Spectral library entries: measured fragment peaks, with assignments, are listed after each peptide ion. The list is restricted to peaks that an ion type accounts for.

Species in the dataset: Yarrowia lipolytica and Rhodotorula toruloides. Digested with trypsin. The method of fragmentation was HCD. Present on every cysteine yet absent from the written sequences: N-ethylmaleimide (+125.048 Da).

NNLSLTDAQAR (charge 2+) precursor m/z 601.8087
```text
* 175.117 = 6 y1
* 201.097 = 6 a2
* 201.122 = 6 int. LS
* 212.065 = 20 b2-NH3
* 229.092 = 54 b2
* 246.156 = 4 y2
* 325.149 = 11 b3-NH3
* 342.176 = 29 b3
* 411.197 = 8 b4-H2O
* 412.182 = 6 b4-NH3
* 429.206 = 5 b4
* 445.251 = 24 y4
* 560.277 = 16 y5
* 593.302 = 4 precursor-NH3(2+)
* 661.326 = 46 y6
* 774.409 = 41 y7
* 843.430 = 6 y8-H2O
* 861.441 = 100 y8
* 974.523 = 34 y9
* 1088.574 = 4 y10
```
Reliability: 99%

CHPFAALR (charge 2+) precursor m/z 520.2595
```text
* 110.071 = 4 imm(H)
* 120.080 = 1 imm(F)
* 158.092 = 1 y1-NH3
* 175.118 = 7 y1
* 288.202 = 2 y2
* 337.703 = 6 y6(2+)
* 338.128 = 34 a2
* 359.240 = 4 y3
* 366.123 = 32 b2
* 406.231 = 2 y7(2+)
* 430.276 = 6 y4
* 511.254 = 2 precursor-H2O(2+)
* 577.344 = 6 y5
* 582.250 = 2 a4
* 610.243 = 3 b4
* 657.373 = 2 y6-NH3
* 674.397 = 100 y6
* 681.280 = 3 b5
* 752.316 = 5 b6
* 865.400 = 4 b7
```
Reliability: 99%

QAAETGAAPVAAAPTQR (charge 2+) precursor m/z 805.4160
```text
* 200.103 = 14 b2
* 201.086 = 7 int. AE
* 271.135 = 5 b3
* 501.279 = 15 y4
* 541.226 = 8 b6-NH3
* 572.318 = 11 y5
* 643.348 = 10 y6
* 700.330 = 7 b8
* 714.385 = 16 y7
* 796.410 = 38 precursor-H2O(2+)
* 910.508 = 100 y9
* 981.543 = 29 y10
* 1052.592 = 13 y11
* 1109.596 = 41 y12
* 1210.654 = 32 y13
* 1339.697 = 17 y14
* 1410.728 = 10 y15
```
Reliability: 99%

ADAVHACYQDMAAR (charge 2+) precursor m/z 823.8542
```text
* 110.070 = 20 imm(H)
* 158.090 = 1 y1-NH3
* 175.117 = 6 y1
* 181.108 = 3 int. HA-CO
* 187.070 = 4 b2
* 209.102 = 11 int. HA
* 209.138 = 2 int. VH-CO
* 229.128 = 2 y2-NH3
* 230.112 = 2 a3
* 237.133 = 3 int. VH
* 258.106 = 24 b3
* 300.163 = 2 y3-NH3
* 308.170 = 6 int. AVH
* 317.192 = 3 y3
* 329.181 = 8 a4
* 357.176 = 5 b4
* 448.231 = 22 y4
* 466.238 = 17 a5
* 494.234 = 29 b5
* 537.278 = 4 a6
* 563.260 = 4 y5
* 565.272 = 17 b6
* 636.766 = 4 y10-H2O(2+)
* 645.770 = 100 y10(2+)
* 691.314 = 7 y6
* 695.302 = 10 y11(2+)
* 730.822 = 32 y12(2+)
* 788.339 = 4 y13(2+)
* 793.321 = 5 b7
* 814.850 = 8 precursor-H2O(2+)
* 854.378 = 14 y7
* 1082.437 = 66 y8
* 1153.474 = 98 y9
* 1199.478 = 12 b10
* 1290.533 = 62 y10
* 1330.524 = 3 b11
* 1401.535 = 3 b12
```
Reliability: 99%